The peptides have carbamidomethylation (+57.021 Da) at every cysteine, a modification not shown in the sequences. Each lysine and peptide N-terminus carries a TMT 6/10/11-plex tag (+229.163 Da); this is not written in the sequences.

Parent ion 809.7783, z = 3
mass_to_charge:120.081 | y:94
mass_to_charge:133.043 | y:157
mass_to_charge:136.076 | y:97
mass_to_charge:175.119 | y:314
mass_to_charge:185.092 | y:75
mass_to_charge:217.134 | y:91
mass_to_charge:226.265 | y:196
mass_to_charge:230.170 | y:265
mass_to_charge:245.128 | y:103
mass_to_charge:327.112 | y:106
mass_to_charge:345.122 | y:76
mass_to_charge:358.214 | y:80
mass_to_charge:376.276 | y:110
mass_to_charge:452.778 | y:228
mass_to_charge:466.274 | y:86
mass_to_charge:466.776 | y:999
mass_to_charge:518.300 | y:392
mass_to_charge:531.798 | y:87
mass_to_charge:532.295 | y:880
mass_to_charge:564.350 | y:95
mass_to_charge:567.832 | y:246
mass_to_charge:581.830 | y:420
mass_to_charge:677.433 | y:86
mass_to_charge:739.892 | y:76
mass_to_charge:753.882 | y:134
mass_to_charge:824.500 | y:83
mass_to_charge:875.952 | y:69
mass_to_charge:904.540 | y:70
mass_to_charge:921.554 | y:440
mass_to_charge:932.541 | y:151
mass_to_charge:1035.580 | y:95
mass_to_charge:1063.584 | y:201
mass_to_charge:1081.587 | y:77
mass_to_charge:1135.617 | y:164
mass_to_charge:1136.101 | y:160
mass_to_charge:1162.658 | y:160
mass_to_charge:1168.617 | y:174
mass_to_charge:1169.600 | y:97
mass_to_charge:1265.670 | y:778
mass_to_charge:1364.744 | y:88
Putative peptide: EKSEMVPSCPFIYIIR
Estimated confidence: secure, 99%
Bond coverage: 10 of 15 | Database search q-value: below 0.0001 | Protein: Nuclear pore complex protein Nup85 (NUP85, Q9BW27) | Taxon: Homo sapiens | Order taken from the database: E1-E4, Y13-I15
Marked peaks:
ion	m/z
imm. F	120.081
imm. C(cam)	133.043
imm. Y	136.076
y_1	175.119
internal-PS	185.092
internal-PF-CO	217.134
intact tag	230.170
internal-PF	245.128
internal-PSC-H2O	327.112
internal-PSC	345.122
internal-PFI	358.214
b_4²⁺	466.776
b_5²⁺	532.295
y_4	564.350
b_6²⁺	581.830
y_5	677.433
b_9²⁺	753.882
y_6	824.500
b_11²⁺	875.952
y_7	921.554
b_4	932.541
b_5	1063.584
y_8	1081.587
b_6	1162.658
y_9	1168.617
y_10	1265.670
y_11	1364.744

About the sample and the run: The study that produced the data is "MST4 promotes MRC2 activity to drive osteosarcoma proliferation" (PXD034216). The sample was taken from Homo sapiens. The sample: strain: SaOS-2; material: osteosarcoma cells; tmt mix: MST4 overexpression and empty vector control, three replicates each. Proteins were cut into peptides with trypsin. These are HCD spectra acquired on Orbitrap Fusion.